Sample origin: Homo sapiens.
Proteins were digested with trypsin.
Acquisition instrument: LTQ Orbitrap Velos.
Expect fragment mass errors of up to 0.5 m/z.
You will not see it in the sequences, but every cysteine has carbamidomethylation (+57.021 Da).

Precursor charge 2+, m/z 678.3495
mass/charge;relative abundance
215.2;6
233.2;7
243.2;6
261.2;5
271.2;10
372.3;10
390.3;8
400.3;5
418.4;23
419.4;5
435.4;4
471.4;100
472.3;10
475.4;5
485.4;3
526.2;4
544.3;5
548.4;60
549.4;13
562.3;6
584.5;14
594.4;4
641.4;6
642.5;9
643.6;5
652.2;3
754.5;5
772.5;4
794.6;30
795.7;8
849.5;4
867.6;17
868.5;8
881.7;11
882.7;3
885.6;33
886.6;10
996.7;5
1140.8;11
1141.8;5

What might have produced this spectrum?
1. SQGSDSPLLPAQR | confident

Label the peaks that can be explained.
471.4: y4, 472.3: y4 iso1, 475.4: b5, 544.3: b6-H2O, 562.3: b6, 584.5: y5, 641.4: b7-H2O, 754.5: b8-H2O, 772.5: b8, 794.6: y7, 795.7: y7 iso1, 867.6: b9-H2O, 881.7: y8, 882.7: y8 iso1, 885.6: b9, 886.6: b9 iso1, 996.7: y9, 1140.8: y11, 1141.8: y11 iso1

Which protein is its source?
SH3 and PX domain-containing protein 2A (SH3PXD2A, Q5TCZ1), residues 1038 to 1050.

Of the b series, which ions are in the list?
b5, b6, b8 and b9.